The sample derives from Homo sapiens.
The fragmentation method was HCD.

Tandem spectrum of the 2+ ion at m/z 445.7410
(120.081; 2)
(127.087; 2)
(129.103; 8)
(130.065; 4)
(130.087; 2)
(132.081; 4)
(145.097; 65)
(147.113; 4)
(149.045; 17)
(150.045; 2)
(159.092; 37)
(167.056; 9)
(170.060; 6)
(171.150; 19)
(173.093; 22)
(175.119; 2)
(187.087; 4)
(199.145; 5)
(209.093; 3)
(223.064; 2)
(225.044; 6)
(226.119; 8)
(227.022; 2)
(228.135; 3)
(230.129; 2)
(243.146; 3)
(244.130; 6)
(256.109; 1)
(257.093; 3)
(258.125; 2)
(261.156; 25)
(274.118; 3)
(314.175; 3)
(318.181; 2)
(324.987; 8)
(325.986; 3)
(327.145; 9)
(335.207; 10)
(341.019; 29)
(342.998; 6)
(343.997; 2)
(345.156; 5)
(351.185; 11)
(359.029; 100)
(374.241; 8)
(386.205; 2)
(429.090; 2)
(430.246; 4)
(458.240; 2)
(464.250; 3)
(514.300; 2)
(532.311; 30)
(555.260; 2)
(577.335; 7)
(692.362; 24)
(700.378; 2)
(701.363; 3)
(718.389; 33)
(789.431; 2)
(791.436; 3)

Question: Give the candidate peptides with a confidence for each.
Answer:
1. TAWSAINK (almost certain)

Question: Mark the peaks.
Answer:
145.097  a2
159.092  immonium W
718.389  y6
532.311  y5
261.156  y2
173.093  b2
351.185  y6-NH3^2
327.145  int AWS-H2O
374.241  y3
129.103  y1-H2O
244.130  y2-NH3
345.156  int AWS
147.113  y1
274.118  int WS
228.135  int IN
701.363  y6-NH3
243.146  y2-H2O
700.378  y6-H2O
789.431  y7
458.240  int WSAI
386.205  int SAIN
230.129  int AW-CO
258.125  int AW
130.087  y1-NH3
514.300  y5-H2O
256.109  int WS-H2O

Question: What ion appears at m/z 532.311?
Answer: The peak at m/z 532.311 is the ion y5, which here means the last 5 residues (SAINK), charge 1+.